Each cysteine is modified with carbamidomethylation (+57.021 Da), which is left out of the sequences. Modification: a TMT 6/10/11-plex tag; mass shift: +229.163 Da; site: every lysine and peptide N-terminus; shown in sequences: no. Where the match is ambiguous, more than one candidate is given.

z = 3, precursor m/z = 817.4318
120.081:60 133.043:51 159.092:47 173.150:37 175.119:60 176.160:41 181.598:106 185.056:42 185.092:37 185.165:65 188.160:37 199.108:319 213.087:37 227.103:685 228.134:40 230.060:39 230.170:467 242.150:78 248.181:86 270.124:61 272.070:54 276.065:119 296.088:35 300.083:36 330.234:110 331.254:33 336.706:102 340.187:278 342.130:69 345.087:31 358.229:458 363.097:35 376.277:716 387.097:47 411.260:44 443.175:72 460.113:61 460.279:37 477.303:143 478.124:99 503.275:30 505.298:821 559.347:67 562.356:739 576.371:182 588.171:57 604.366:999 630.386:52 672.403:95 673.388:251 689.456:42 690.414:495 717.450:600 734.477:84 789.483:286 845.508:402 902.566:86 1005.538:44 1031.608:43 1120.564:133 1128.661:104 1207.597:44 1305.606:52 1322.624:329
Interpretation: QFVLQCDSDPELVQWK - firm
Modified residues: only the fixed ones | Chemical formula: C105[13C]8H174N24[15N]2O32S | Precursor mass error: +0.8 ppm | Explained intensity: 87% | Bond coverage: 15 of 15 | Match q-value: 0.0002 | Protein match: Beta-adrenergic receptor kinase 1 (Grk2, P26817) | Location: 629-644 | Species: Rattus norvegicus | Residues the ladder does not order: none
Annotation:
120.081 60 imm F
133.043 51 imm C(cam)
159.092 47 imm W
173.150 37 unassigned
175.119 60 unassigned
176.160 41 unassigned
181.598 106 unassigned
185.056 42 unassigned
185.092 37 DP-CO internal
185.165 65 unassigned
188.160 37 unassigned
199.108 319 PE-CO internal
213.087 37 DP internal
227.103 685 PE internal
228.134 40 VQ internal
230.060 39 unassigned
230.170 467 tag ion
242.150 78 LQ internal
248.181 86 unassigned
270.124 61 unassigned
272.070 54 unassigned
276.065 119 CD internal
296.088 35 unassigned
300.083 36 unassigned
330.234 110 a1+
331.254 33 unassigned
336.706 102 unassigned
340.187 278 PEL internal
342.130 69 DPE internal
345.087 31 CDS-H2O internal
358.229 458 b1+
363.097 35 CDS internal
376.277 716 y1+
387.097 47 unassigned
411.260 44 unassigned
443.175 72 unassigned
460.113 61 unassigned
460.279 37 unassigned
477.303 143 a2+
478.124 99 CDSD internal
503.275 30 unassigned
505.298 821 b2+
559.347 67 unassigned
562.356 739 y2+
576.371 182 a3+
588.171 57 unassigned
604.366 999 b3+
630.386 52 unassigned
672.403 95 y3-H2O+
673.388 251 y3-NH3+
689.456 42 a4+
690.414 495 y3+
717.450 600 b4+
734.477 84 unassigned
789.483 286 y4+
845.508 402 b5+
902.566 86 y5+
1005.538 44 b6+
1031.608 43 y6+
1120.564 133 b7+
1128.661 104 y7+
1207.597 44 b8+
1305.606 52 b9-NH3+
1322.624 329 b9+

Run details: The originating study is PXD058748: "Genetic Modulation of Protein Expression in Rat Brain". The biological material was derived from Rattus norvegicus. The sample: material: whole brain. Protein cleavage by trypsin. These are HCD spectra acquired on Orbitrap Fusion.